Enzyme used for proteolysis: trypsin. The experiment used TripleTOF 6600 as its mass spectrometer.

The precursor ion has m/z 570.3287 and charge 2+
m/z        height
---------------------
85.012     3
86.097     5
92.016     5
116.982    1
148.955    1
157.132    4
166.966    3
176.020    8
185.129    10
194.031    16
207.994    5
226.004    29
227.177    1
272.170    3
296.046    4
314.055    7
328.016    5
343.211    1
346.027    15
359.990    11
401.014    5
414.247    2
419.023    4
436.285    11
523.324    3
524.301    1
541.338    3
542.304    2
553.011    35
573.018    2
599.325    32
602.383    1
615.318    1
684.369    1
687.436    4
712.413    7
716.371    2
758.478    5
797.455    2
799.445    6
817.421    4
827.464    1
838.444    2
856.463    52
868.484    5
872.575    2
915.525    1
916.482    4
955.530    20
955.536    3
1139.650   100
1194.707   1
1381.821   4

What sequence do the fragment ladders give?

The neutral mass is 1138.643 Da for the 2+ precursor at m/z 570.3287.

y ions in order from the C-terminus, measured from water plus a proton (19.018):
y2 272.170: +253.152 = tentatively P + R, order unknown
y3 343.211: +71.041 = A
y4 414.247: +71.036 = A
y5 542.304: +128.057 = Q
y6 599.325: +57.021 = G
y7 712.413: +113.088 = L/I
y8 799.445: +87.032 = S
y9 856.463: +57.018 = G
y10 955.530: +99.067 = V
Delta (MH+ - last y): 184.12 = tentatively A + L/I, order unknown

The b series goes from the N-terminus, and its starting value is a proton (1.007):
b2 185.129: +184.122 = tentatively A + L/I, order unknown
b ion 541.338: +356.209 = residues left unassigned
b ion 797.455: +256.117 = maybe Q + Q
b ion 868.484: +71.029 = A
Last b -> MH+ - H2O (whole peptide): 253.16 = tentatively P + R, order unknown

That gives <gap 184.122>VGSLGQAA<gap 253.152>; these steps do not settle the rest. L = Leu or Ile.

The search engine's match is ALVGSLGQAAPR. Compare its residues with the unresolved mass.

AL weighs 184.121, for the gap of 184.122.
PR weighs 253.154, for the gap of 253.152.
Total: 1138.646 Da calculated, 1138.643 Da from the precursor.

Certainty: near certain
Ion assignments: {"imm. L/I": 86.10, "a2": 157.13, "b2": 185.13, "y2": 272.17, "y3": 343.21, "y4": 414.25, "b6-18": 523.32, "b6": 541.34, "y5": 542.30, "y6": 599.33, "y7": 712.41, "b9": 797.46, "y8": 799.45, "y9-18": 838.44, "y9": 856.46, "b10": 868.48, "y10": 955.53, "precursor": 1139.65}